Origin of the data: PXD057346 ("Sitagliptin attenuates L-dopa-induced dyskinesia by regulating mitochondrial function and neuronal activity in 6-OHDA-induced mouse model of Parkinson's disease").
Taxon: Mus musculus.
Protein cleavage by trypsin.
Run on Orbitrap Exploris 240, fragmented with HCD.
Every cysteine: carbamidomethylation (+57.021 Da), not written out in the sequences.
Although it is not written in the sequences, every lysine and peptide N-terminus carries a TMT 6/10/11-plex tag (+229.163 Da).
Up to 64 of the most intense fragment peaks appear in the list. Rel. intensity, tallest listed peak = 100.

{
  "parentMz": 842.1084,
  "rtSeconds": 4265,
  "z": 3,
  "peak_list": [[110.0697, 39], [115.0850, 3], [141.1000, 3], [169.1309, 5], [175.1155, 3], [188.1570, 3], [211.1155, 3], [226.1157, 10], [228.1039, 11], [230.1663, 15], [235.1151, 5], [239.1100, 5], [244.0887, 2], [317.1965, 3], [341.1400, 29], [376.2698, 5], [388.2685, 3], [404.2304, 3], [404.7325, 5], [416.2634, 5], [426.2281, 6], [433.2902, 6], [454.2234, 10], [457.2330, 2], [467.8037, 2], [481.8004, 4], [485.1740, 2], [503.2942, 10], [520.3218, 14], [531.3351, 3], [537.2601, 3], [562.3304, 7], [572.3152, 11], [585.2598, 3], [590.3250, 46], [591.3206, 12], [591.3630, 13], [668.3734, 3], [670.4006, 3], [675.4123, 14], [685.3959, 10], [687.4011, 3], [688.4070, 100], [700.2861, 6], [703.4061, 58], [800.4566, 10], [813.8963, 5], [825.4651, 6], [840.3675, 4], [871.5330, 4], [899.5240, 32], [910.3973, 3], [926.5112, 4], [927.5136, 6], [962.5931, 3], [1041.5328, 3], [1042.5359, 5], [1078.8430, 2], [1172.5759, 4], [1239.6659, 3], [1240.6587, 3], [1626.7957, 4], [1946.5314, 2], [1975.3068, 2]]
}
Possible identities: {"SVSSIPVPQDIMDTHPASGK": 0.99}
Modifications: only the fixed ones | Formula: C104[13C]8H184N26[15N]2O35S | Intensity explained: 81% | Backbone bonds with an ion: 16 of 19 | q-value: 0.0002 | From protein: Autophagy-related protein 16-1 (Atg16l1, Q8C0J2) | Residues: 287-306 | Species: Mus musculus
Annotation: 110.07 imm H, 211.12 internal TH-CO, 226.12 internal PQ, 230.17 intact tag, 235.12 internal HP, 239.11 internal TH, 244.09 internal QD, 317.20 b(1), 341.14 internal PQD, 376.27 y(1), 388.27 a(2), 404.23 y(6)-H2O 2+, 416.26 b(2), 433.29 y(2), 454.22 internal PQDI, 485.17 internal MDTH, 503.29 b(3), 520.32 y(3), 537.26 internal PVPQD, 562.33 a(4), 572.32 b(4)-H2O, 585.26 internal PQDIM, 590.33 b(4), 670.40 y(5)-H2O, 675.41 a(5), 685.40 b(5)-H2O, 688.41 y(5), 700.29 internal PQDIMD, 703.41 b(5), 800.46 b(6), 825.47 y(6), 871.53 a(7), 899.52 b(7), 926.51 y(7), 1041.53 y(8), 1172.58 y(9), 1239.67 b(10), 1240.66 b(10) M+1